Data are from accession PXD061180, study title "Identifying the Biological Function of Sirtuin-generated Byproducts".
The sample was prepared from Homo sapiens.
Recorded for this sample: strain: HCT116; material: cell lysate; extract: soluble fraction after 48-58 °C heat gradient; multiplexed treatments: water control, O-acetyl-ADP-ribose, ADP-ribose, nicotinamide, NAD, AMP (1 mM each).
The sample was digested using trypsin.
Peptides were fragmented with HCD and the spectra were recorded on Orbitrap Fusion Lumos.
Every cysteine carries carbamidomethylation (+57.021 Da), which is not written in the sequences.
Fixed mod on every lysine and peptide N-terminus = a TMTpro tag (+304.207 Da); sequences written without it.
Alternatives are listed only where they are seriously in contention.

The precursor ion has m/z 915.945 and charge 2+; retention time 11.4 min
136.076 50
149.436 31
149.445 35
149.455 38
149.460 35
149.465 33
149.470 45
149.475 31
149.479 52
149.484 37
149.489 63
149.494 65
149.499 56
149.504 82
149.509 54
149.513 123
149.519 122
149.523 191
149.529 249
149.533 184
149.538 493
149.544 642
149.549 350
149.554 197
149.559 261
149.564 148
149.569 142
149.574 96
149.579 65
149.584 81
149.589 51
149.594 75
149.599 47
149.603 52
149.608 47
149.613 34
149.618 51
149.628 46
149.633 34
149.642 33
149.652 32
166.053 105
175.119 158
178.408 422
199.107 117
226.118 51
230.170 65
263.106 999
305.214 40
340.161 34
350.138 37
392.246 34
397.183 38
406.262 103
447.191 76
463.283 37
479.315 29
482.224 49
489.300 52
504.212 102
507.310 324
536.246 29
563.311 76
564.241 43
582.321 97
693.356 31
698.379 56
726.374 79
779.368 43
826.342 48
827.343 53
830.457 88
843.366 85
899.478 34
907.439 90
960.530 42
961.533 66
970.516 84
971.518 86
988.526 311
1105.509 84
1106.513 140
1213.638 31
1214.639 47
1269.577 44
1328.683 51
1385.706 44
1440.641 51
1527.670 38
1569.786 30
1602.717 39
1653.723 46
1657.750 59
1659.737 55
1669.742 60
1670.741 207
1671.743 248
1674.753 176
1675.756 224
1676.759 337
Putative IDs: {"TTPPESAPQNGPSPM[+15.9949]": 0.99}
Modified residues: oxidation on M15; Chemical formula: C71[13C]7H124N18[15N]2O28S; Calculated monoisotopic mass: 1829.8790 Da; Share of listed intensity explained: 28%; Bond coverage: 10 of 14; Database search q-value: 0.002; Observed mass: 1829.875 Da; Residues the ladder does not order: P3-E5, S6-A7, P8-Q9
Peaks accounted for:
  166.053 y1
  199.107 y2-CH4SO
  263.106 y2
  305.214 tag ion
  340.161 int. PQN
  350.138 y3
  397.183 int. PQNG
  406.262 b1
  447.191 y4
  479.315 a2
  482.224 int. PPESA
  489.300 b2-H2O
  504.212 y5
  507.310 b2
  779.368 y8-CH4SO
  826.342 y8-NH3
  830.457 b5
  843.366 y8
  899.478 b6-H2O
  907.439 parent-NH3²⁺
  960.530 a7
  970.516 b7-H2O
  971.518 b7-H2O iso1
  988.526 b7
  1213.638 b9